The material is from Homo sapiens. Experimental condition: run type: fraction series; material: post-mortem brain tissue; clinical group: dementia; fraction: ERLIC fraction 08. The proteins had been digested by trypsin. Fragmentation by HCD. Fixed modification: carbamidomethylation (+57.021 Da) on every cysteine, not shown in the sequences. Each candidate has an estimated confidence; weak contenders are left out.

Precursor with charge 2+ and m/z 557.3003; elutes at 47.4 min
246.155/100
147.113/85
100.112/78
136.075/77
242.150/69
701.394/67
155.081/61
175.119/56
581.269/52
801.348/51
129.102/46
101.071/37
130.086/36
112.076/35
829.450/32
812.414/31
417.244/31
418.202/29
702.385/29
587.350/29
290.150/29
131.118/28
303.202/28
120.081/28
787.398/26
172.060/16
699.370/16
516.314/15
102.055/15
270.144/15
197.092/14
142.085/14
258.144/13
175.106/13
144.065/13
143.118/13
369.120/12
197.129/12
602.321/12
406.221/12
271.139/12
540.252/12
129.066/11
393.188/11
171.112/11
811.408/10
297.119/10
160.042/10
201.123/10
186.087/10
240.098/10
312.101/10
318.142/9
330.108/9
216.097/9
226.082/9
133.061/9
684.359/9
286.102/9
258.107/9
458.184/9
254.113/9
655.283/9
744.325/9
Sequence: (ac)-EIQNAVNGVK (99%)
Modified residues: acetylation on the N-terminus | Formula: C47H80N14O17 | Cleavages seen: 8 of 9 | Protein match: Clusterin (CLU, P10909) | Protein's organism: Homo sapiens | Observed mass: 1112.586 Da | Residues the ladder does not order: G8-V9
Ion assignments: y1 147.113; y7 701.394; y1-H2O 129.102; imm. Q 101.071; y1-NH3 130.086; y8 829.450; y4 417.244; y6 587.350; y3 303.202; b1 172.060; y5 516.314; imm. E 102.055; a1 144.065; internal VNG 271.139